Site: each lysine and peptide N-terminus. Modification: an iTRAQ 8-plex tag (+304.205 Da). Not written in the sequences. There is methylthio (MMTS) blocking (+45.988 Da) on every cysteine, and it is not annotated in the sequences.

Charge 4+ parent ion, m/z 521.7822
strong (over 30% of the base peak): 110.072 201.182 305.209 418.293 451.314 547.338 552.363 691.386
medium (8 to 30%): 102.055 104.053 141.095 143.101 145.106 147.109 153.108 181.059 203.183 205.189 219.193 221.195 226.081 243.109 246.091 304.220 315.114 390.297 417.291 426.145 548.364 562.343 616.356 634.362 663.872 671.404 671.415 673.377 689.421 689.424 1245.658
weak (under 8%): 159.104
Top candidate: LESGMQNMSIHTK
Conf.: 99%
Precursor mass error: -0.9 ppm
Share of listed intensity explained: 58%
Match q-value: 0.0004
Source protein: Keratin, type II cytoskeletal 8 (KRT8, P05787)
Species: Homo sapiens
Precursor neutral mass: 2083.100 Da
Order not fixed by the main ion series: M5-I10
Peaks accounted for:
y1: 451.314
y2: 552.363
y3: 689.424
b1: 418.293
b2: 547.338
b3: 634.362
b4: 691.386
y3-H2O: 671.415
y8-NH3: 1245.658
b3-H2O: 616.356
b4-H2O: 673.377
a1: 390.297
QN internal: 243.109
NM internal: 246.091
immonium E: 102.055
immonium M: 104.053
immonium H: 110.072
intact tag: 305.209

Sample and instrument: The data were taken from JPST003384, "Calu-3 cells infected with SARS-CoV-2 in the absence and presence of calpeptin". Derived from Homo sapiens. Conditions of this sample: strain: Calu-3; material: cells. Protease: trypsin. Run on TripleTOF 5600.